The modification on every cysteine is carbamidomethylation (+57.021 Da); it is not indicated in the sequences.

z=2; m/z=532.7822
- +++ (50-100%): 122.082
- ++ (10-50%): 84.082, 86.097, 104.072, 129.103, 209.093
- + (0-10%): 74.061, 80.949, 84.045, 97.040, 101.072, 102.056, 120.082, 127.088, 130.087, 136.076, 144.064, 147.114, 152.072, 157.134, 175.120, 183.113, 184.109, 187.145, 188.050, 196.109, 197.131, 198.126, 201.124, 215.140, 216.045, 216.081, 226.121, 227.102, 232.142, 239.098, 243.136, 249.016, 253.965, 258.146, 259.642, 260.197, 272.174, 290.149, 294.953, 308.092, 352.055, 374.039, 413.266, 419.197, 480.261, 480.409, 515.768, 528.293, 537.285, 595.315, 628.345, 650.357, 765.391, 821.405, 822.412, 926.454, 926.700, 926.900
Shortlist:
#1 NKGDLGTFGR - 0.99
Modified residues: none
Formula: C45H73N15O15
Calculated monoisotopic mass: 1063.5411 Da
Mass error: +8.2 ppm
Explained intensity: 25%
Protein's organism: Ixodes scapularis
Observed mass: 1063.550 Da
Order not shown by the fragments: N1-K2, T7-F8
Matched peaks: 86.097 immonium L/I; 84.082 immonium K-NH3; 822.412 y8; 226.121 b2-NH3; 175.120 y1; 120.082 immonium F; 650.357 y6; 537.285 y5; 232.142 y2; 74.061 immonium T; 272.174 a3; 765.391 y7; 480.261 y4

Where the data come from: The study covers Ixodes scapularis and Oryctolagus cuniculus. Conditions of this sample: extract: urea protein extract, trypsin digest. The digest was prepared with trypsin. The measurements were made on Q Exactive HF.